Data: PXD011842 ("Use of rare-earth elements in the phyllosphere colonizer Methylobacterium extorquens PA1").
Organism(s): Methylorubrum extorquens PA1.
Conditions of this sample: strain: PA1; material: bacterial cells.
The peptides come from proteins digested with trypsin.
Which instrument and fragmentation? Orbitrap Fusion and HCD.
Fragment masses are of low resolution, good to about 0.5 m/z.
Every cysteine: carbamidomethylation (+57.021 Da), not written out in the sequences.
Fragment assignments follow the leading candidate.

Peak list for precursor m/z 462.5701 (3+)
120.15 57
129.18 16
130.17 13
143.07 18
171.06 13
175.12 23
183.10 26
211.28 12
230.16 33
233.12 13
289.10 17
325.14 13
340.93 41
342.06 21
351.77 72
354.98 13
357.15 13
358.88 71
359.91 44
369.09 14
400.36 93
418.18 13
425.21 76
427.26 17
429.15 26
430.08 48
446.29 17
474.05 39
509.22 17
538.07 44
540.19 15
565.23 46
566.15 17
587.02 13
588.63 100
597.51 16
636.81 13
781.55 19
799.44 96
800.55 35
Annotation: 120.15: imm F; 175.12: y1; 183.10: a2; 211.28: b2; 289.10: y2; 351.77: y5++; 358.88: y9+++; 369.09: b4; 400.36: y6++; 418.18: y3; 425.21: y11+++; 474.05: y7++; 509.22: y8++; 538.07: y9++; 565.23: y4; 566.15: y4 M+1; 588.63: y10++; 597.51: b11-H2O++; 636.81: y11++; 799.44: y6; 800.55: y6 M+1
Candidate sequences:
1. LPTGAFPHFENR (0.99)
Mods: none
Chemical formula: C64H92N18O17
Mass error: -0.2 ppm
Matched intensity: 69%
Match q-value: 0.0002
Order taken from the database: none